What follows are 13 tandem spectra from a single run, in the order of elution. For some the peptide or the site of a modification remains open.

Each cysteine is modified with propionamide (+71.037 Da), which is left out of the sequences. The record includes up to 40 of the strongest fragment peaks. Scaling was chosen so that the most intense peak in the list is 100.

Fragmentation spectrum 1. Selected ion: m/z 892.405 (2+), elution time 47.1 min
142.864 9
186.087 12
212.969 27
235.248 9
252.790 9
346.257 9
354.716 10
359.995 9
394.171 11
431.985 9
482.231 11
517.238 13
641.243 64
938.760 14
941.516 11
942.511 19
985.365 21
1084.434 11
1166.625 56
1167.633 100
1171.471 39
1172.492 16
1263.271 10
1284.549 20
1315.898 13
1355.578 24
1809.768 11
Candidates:
  AEARAEAEHGEQEDQL picked at isotope +1 (0.60)
Neutral mass: 1782.795 Da (M+1 peak)
Peaks accounted for:
y9: 1084.434
y11: 1284.549
y12: 1355.578
b5-NH3: 482.231

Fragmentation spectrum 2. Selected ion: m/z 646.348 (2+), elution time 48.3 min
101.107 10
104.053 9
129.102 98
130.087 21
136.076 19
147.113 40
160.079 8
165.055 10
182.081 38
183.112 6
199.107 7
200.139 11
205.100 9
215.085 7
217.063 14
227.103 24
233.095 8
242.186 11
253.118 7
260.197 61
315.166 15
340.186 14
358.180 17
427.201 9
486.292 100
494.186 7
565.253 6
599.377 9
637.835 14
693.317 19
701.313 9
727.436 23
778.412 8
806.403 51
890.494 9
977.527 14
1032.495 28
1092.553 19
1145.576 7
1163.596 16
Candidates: unidentified
Neutral mass: 1290.681 Da

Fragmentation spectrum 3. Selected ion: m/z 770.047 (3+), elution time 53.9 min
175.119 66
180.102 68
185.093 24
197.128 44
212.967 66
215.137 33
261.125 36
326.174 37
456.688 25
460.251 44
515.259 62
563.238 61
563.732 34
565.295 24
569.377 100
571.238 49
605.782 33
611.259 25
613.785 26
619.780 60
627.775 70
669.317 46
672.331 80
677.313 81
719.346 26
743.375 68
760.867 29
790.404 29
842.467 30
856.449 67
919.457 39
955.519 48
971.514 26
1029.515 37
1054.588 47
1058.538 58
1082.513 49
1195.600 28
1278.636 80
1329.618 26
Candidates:
  SGYH(+15.99)QAASEHGLVVIAPDTSPR (0.20)
  SGYHQAASEH(+15.99)GLVVIAPDTSPR (0.15)
Neutral mass: 2307.119 Da
Peaks accounted for, taking the likeliest candidate:
y1: 175.119
y3++: 180.102
y4: 460.251
y6: 672.331
y7: 743.375
y8: 856.449
y9: 955.519
y10: 1054.588
b11++: 571.238
b12++: 627.775
b13++: 677.313

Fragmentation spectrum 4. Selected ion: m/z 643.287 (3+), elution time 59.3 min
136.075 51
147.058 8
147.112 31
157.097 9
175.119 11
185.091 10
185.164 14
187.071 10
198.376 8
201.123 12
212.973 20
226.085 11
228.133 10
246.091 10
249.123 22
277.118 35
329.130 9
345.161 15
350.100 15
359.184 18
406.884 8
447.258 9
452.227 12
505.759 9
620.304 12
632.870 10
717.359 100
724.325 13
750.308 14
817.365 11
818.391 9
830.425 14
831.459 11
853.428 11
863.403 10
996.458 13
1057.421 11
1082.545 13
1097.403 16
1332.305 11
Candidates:
  FEVGEGESM(+15.99)DLPCGLEK picked at isotope +1 (0.85)
Calculated monoisotopic mass: 1925.8387 Da | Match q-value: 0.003 | Protein: Peptidyl-prolyl cis-trans isomerase FKBP4 (FKBP4, Q9TRY0) | Protein's organism: Bos taurus | Neutral mass: 1926.839 Da (M+1 peak)
Peaks accounted for:
y1: 147.112
y5: 620.304
y6: 717.359
y6++: 359.184
b2: 277.118
b10: 1097.403
y15-NH3++: 817.365
a2: 249.123
internal CGL: 345.161
internal SM(+15.99)D: 350.100

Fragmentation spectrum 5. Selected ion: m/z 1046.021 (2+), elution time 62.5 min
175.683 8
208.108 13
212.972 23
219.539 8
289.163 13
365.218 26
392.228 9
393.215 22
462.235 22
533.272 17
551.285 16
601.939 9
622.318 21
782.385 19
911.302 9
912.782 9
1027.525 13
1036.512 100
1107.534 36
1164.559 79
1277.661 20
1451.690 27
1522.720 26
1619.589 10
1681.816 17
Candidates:
  QPALSAACLGPEVTTQYGGR picked at isotope +1 (0.90)
Calculated monoisotopic mass: 2089.0262 Da | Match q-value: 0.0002 | Protein: Acylamino-acid-releasing enzyme (APEH, P80227) | Protein's organism: Bos taurus | Neutral mass: 2090.027 Da (M+1 peak)
Peaks accounted for:
y3: 289.163
y7: 782.385
y10: 1107.534
y11: 1164.559
y12: 1277.661
y13: 1451.690
y14: 1522.720
b2-H2O: 208.108
b4-H2O: 392.228
b4-NH3: 393.215
b6-NH3: 551.285
b7-NH3: 622.318
precursor-H2O++: 1036.512

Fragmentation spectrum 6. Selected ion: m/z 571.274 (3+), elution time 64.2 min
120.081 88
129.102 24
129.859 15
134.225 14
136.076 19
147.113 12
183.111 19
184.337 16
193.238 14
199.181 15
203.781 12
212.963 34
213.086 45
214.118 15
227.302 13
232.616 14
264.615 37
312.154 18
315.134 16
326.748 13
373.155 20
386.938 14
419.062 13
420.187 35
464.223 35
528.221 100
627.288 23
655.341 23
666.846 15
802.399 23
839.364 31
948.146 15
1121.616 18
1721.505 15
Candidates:
  GGAEVQIFAPDVPQM(+15.99)H (0.85)
Calculated monoisotopic mass: 1710.8036 Da | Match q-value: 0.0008 | Neutral mass: 1710.800 Da | Termini: one end was not made by the enzyme
Peaks accounted for:
y4: 528.221
y4++: 264.615
y5: 627.288
y7: 839.364
y7++: 420.187
b4: 315.134
b7: 655.341
b8: 802.399
y4-CH4SO: 464.223
y4-CH4SO++: 232.616
internal PD: 213.086
internal PDV: 312.154
internal PQM(+15.99): 373.155
imm F: 120.081

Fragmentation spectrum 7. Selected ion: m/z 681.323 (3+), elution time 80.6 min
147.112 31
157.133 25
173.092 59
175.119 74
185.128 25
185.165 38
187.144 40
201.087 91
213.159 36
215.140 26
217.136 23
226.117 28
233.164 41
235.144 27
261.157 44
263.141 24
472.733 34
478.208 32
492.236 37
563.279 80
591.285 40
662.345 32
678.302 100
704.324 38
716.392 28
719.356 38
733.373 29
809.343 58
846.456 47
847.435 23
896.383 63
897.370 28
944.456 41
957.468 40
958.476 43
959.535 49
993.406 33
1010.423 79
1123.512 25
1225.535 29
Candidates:
  AELDFGAITLNSMDATSER picked at isotope +1 (0.99)
Calculated monoisotopic mass: 2039.9470 Da | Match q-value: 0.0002 | Protein: Argininosuccinate lyase (ASL, Q3SZJ0) | Protein's organism: Bos taurus | Neutral mass: 2040.947 Da (M+1 peak)
Peaks accounted for:
y1: 175.119
y4: 492.236
y5: 563.279
y6: 678.302
y7: 809.343
y8: 896.383
y9: 1010.423
y10: 1123.512
b2: 201.087
b7: 704.324
y9-NH3: 993.406
a2: 173.092
internal AI-CO: 157.133
internal AI: 185.128
internal IT-CO: 187.144
internal IT: 215.140

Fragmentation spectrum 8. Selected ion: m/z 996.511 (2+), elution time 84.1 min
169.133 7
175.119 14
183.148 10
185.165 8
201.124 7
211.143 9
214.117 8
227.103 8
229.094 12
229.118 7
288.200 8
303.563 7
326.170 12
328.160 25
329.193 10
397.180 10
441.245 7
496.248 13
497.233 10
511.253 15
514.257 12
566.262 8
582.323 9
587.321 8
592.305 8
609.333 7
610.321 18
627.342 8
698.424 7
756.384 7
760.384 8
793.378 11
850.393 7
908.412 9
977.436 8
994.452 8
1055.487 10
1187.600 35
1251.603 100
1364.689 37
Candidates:
  IDERLEQYTQAVEIAGR picked at isotope +1 (0.70)
Neutral mass: 1991.007 Da (M+1 peak)
Peaks accounted for:
y1: 175.119
y12: 1364.689
b2: 229.118
b4: 514.257
b5: 627.342
b6: 756.384
b4-H2O: 496.248
b4-NH3: 497.233
b5-H2O: 609.333
b5-NH3: 610.321
b9-NH3++: 566.262
a2: 201.124

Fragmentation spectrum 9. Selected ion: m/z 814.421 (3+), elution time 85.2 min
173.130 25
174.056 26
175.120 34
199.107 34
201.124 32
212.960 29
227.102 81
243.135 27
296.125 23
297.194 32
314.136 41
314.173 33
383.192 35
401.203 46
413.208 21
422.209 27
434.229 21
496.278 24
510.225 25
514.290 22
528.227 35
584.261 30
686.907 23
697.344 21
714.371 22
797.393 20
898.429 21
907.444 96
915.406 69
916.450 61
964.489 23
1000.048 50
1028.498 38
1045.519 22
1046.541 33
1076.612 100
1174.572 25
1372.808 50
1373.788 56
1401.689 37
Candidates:
  LSLEAIPDTVNLEEPFHITCK picked at isotope +1 (0.90)
Calculated monoisotopic mass: 2439.2356 Da | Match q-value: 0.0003 | Protein: Trafficking protein particle complex subunit 13 (TRAPPC13, A7MB76) | Protein's organism: Bos taurus | Neutral mass: 2440.241 Da (M+1 peak)
Peaks accounted for:
y3: 422.209
y8: 1045.519
y9: 1174.572
y11: 1401.689
y15++: 907.444
b2: 201.124
b5: 514.290
y8-NH3: 1028.498
b5-H2O: 496.278
a2: 173.130
internal PDT-H2O: 296.125
internal PDT: 314.136
internal LEA: 314.173
internal SLEA: 401.203
internal PDTV: 413.208

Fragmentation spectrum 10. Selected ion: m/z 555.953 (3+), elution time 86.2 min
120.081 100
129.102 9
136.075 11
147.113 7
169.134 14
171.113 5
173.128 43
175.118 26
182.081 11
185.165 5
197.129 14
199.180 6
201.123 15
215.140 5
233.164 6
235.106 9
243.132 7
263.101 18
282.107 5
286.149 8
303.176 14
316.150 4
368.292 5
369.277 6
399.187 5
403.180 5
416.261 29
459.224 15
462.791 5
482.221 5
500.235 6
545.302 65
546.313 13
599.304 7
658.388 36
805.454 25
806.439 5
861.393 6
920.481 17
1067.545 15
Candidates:
  TVDSPVFDFLELQR (0.99)
Calculated monoisotopic mass: 1664.8410 Da | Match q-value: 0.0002 | Protein: Cell cycle and apoptosis regulator 2 (CCAR2, A0AAA9T525) | Protein's organism: Bos taurus | Neutral mass: 1664.837 Da | Termini: one end was not made by the enzyme
Peaks accounted for:
y1: 175.118
y2: 303.176
y3: 416.261
y4: 545.302
y5: 658.388
y6: 805.454
y7: 920.481
y8: 1067.545
b2: 201.123
b3: 316.150
b4: 403.180
b5: 500.235
b6: 599.304
b8: 861.393
y2-NH3: 286.149
b5-H2O: 482.221
a2: 173.128
internal PV-CO: 169.134
internal PV: 197.129
internal LE-CO: 215.140
internal FD-CO: 235.106
internal LE: 243.132
internal FD: 263.101
internal VDSP: 399.187
internal PVFD: 459.224
imm F: 120.081

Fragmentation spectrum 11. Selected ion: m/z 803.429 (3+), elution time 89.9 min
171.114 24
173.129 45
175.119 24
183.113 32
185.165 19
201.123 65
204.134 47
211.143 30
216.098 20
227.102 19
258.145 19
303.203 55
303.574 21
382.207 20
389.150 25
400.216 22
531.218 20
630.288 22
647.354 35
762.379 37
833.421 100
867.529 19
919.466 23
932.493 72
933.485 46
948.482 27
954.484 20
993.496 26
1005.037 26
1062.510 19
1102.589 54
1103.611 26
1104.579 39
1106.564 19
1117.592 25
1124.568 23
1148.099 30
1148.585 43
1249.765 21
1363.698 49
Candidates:
  ISAGALEESILSLGIVADCAVVGK + a sodium ion in place of a proton (+21.982 Da) (site open) (0.90)
Protein: Acyl-CoA synthetase short-chain family member 3, mitochondrial (ACSS3, A7MB45) | Protein's organism: Bos taurus | Neutral mass: 2407.265 Da
Peaks accounted for:
y2: 204.134
y3: 303.203
y6: 647.354
y7: 762.379
y8: 833.421
y9: 932.493
y11: 1102.589
y18++: 948.482
y19++: 1005.037
y22++: 1104.579
y23++: 1148.099
b2: 201.123
b5: 400.216
b10: 993.496
b11: 1106.564
b14: 1363.698
b2-H2O: 183.113
b5-H2O: 382.207
a2: 173.129
internal LG: 171.114
internal SAG: 216.098
internal SLG: 258.145

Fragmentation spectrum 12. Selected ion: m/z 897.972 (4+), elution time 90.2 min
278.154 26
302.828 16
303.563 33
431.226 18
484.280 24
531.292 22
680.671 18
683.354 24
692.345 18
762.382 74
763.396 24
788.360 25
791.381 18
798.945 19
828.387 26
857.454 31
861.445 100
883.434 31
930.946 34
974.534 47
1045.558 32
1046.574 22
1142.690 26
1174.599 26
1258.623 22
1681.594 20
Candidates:
  VTVSPDYVIALVFNIFNLEPGYDFLHIYDGR picked at isotope +2 (0.50)
Neutral mass: 3587.859 Da (M+2 peak)
Peaks accounted for:
y13++: 791.381
b5: 484.280
b7: 762.382
b8: 861.445
b9: 974.534
b10: 1045.558

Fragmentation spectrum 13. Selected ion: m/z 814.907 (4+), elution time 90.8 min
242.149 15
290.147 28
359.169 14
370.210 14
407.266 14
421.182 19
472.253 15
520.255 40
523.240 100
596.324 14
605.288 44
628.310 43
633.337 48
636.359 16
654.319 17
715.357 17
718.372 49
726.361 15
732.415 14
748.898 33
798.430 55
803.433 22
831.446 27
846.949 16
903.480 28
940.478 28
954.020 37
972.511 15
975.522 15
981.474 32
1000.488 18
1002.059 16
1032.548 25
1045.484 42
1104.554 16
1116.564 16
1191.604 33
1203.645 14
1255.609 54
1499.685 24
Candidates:
  SVCETVLM(+15.99)DFDALIQAQTGLGTAAVIVMDR picked at isotope +2 (0.65)
  SVCETVLM(+15.99)DFDALIQAQ(+0.98)TGLGTAAVIVMDR picked at isotope +1 (0.10)
  SVCETVLM(+15.99)DFDALIQ(+0.98)AQTGLGTAAVIVMDR picked at isotope +1 (0.10)
Protein: NADH dehydrogenase [ubiquinone] flavoprotein 1, mitochondrial (NDUFV1, P25708) | Protein's organism: Bos taurus | Neutral mass: 3255.599 Da (M+2 peak)
Peaks accounted for, taking the likeliest candidate:
y2: 290.147
y3: 421.182
y4: 520.255
y5: 633.337
y6: 732.415
y7: 803.433
y9: 975.522
y10: 1032.548

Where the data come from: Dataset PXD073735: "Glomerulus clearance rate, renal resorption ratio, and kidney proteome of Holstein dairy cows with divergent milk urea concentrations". Source species: Bos taurus. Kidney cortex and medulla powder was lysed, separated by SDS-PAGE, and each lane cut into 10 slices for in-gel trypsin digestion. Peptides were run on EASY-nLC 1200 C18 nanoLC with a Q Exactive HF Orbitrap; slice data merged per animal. Conditions of this sample: strain: German Holstein; material: kidney cortex and medulla; medium: total mixed ration, 15% crude protein. Proteolysis was carried out with trypsin. Instrument | Q Exactive HF.